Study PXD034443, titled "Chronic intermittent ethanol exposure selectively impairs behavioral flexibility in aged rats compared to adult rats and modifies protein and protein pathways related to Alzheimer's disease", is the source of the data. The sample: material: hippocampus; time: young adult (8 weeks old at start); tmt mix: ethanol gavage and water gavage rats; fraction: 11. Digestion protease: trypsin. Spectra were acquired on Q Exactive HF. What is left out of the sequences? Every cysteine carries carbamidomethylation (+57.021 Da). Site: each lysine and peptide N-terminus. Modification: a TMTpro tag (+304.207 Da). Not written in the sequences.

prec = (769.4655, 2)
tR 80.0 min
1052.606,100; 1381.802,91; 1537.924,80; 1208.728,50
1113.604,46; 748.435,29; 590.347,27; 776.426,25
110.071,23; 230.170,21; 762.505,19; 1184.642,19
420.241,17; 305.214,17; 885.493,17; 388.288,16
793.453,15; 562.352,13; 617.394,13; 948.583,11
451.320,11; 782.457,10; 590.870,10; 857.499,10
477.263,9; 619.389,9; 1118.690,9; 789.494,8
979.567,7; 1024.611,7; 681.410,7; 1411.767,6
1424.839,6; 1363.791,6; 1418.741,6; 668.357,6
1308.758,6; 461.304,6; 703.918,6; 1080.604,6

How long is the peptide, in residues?
Its length is 8 residues.

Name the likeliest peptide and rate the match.
DGIWKPTL
How sure: very high

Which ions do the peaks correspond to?
1537.92 -> precursor; 1208.73 -> b5; 748.44 -> a4; 590.35 -> b3; 776.43 -> b4; 762.51 -> y4; 420.24 -> b1; 305.21 -> intact tag; 562.35 -> a3; 948.58 -> y5; 477.26 -> b2; 1118.69 -> y7; 789.49 -> internal GIWK; 703.92 -> b7^2

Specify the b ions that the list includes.
b1, b2, b3, b4, b5 and b7.

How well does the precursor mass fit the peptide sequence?
The deviation from the calculated m/z of 769.4653 is +0.2 ppm.

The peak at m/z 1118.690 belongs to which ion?
The signal at m/z 1118.690 is annotated y7: the last 7 residues (GIWKPTL), charge 1+.

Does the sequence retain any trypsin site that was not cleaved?
Zero missed sites.